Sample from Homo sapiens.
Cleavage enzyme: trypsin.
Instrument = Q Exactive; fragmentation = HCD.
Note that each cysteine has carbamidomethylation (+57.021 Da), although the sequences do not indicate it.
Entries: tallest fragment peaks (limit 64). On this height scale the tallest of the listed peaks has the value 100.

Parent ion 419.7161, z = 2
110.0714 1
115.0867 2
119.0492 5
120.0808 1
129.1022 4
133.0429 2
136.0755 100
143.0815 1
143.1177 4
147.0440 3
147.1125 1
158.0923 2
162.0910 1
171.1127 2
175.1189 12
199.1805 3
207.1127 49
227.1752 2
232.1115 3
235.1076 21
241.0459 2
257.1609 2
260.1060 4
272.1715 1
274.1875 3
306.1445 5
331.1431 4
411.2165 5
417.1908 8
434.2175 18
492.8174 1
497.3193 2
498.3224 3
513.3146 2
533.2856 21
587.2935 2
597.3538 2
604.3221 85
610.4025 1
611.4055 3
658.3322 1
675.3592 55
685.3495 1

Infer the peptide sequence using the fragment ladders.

The precursor appears at m/z 419.7161 with charge 2+; its neutral mass is 837.418 Da.

y ions, from the C-terminus, starting at water plus a proton (19.018):
y1 175.1189: +156.1011 = R
y2 274.1875: +99.0686 = V
y3 434.2175: +160.0300 = C(+57.02)
y4 533.2856: +99.0681 = V
y5 604.3221: +71.0365 = A
y6 675.3592: +71.0371 = A
From the end of the y ladder to the whole peptide (MH+): 163.07 = Y

Reading the b ions from the N-terminus, with a proton (1.007) as the start:
b2 235.1076: +234.1003 = a gap that may be A + Y, or F + S, or H + P (this step gives no order)
b3 306.1445: +71.0369 = A

We match the spectrum to YAAVCVR, calculated mass 837.417 Da.

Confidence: 99%
Peak labels: 115.09 -> internal-AA-CO, 133.04 -> Imm-C(cam), 136.08 -> Imm-Y, 143.08 -> internal-AA, 143.12 -> internal-AV-CO, 158.09 -> y1-NH3, 171.11 -> internal-AV, 175.12 -> y1, 207.11 -> a2, 232.11 -> internal-VC-CO, 235.11 -> b2, 257.16 -> y2-NH3, 260.11 -> internal-VC, 274.19 -> y2, 306.14 -> b3, 331.14 -> internal-AVC, 417.19 -> y3-NH3, 434.22 -> y3, 533.29 -> y4, 587.29 -> y5-NH3, 604.32 -> y5, 658.33 -> y6-NH3, 675.36 -> y6